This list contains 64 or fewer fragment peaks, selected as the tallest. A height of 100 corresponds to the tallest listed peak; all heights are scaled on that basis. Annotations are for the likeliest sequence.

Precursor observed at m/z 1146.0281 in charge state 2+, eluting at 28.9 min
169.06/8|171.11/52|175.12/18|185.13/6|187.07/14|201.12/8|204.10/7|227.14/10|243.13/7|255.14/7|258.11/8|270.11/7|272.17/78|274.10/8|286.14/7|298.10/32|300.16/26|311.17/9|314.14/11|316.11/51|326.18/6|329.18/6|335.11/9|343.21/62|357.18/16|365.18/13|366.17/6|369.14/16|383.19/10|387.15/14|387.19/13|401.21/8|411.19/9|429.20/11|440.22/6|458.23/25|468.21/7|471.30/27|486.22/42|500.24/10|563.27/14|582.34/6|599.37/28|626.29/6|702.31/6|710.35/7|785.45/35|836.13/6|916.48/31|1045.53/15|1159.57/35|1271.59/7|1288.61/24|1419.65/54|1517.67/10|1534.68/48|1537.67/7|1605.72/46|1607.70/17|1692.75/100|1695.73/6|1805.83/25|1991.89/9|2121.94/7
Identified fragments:
175.12  y1+
272.17  y2+
343.21  y3+
471.30  y4+
599.37  y5+
785.45  y6+
916.48  y7+
1045.53  y8+
1159.57  y9+
1288.61  y10+
1419.65  y11+
1534.68  y12+
1605.72  y13+
1692.75  y14+
1805.83  y15+
1991.89  y17+
171.11  b2+
300.16  b3+
357.18  b4+
486.22  b5+
326.18  y3-NH3+
582.34  y5-NH3+
1271.59  y10-NH3+
1517.67  y12-NH3+
468.21  b5-H2O+
329.18  a4+
458.23  a5+
169.06  EG-H2O internal
187.07  EG internal
201.12  IS internal
243.13  EI internal
274.10  SAD internal
286.14  VEG internal
298.10  EGE-H2O internal
316.11  EGE internal
429.20  EGEI internal
Top hit: AVEGEISADMENEMWQKAPR - confident, 99%
Modifications: none
Monoisotopic mass: 2290.0358 Da
Precursor error: +2.5 ppm
Share of listed intensity explained: 79%
Cleavages seen: 18 of 19
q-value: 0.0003
From protein: Putative Nitrite oxidoreductase, cytochrome c containing membrane subunit (NITMOv2_3640, A0A0K2GHE3)
Taxon: Nitrospira moscoviensis
Measured neutral mass: 2290.042 Da

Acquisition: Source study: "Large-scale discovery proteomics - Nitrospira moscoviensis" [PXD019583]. The sample was taken from Nitrospira moscoviensis. Sample details: strain: M-1; genome: NZ_CP011801.1; material: cells; medium: NOB mineral salts medium with nitrite; setting: membrane bioreactor, steady state; extract: membrane protein fraction (DDM solubilised). Digestion: trypsin. These spectra were measured on Q Exactive.